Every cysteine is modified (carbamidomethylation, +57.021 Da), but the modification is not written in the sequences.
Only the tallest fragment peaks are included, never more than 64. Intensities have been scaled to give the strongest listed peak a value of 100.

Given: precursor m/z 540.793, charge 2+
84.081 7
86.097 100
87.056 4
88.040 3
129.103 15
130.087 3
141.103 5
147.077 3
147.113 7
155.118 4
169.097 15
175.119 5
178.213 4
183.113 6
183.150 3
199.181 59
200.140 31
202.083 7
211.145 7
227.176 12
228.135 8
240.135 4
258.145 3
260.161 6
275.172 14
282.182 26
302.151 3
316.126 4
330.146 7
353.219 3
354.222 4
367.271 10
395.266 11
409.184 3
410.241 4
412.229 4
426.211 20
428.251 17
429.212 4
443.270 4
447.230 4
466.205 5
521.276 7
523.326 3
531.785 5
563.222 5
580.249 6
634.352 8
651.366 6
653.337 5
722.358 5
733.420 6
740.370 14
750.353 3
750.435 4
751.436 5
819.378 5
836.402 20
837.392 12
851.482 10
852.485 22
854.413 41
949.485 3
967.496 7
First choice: LINNKS(ph)LAK
Estimated confidence: near certain
Mods: phosphorylation on S6
Formula: C44H82N13O16P
Calculated monoisotopic mass: 1079.5740 Da
Matched intensity: 54%
Order taken from the database: N4-S6, L7-A8
Labelled peaks: Imm-K-NH3 84.081, Imm-L/I 86.097, Imm-N 87.056, y1-H2O 129.103, y1-NH3 130.087, y1 147.113, a2 199.181, y2-H2O 200.140, b2 227.176, internal IN 228.135, internal KS(ph)L 409.184, parent-H2O 2+ 531.785, y6-H2O 722.358, y6 740.370, b6 750.353, y7-H2O 836.402, y7-NH3 837.392, y7 854.413, y8-H2O 949.485, y8 967.496

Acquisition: The sample derives from Borreliella burgdorferi.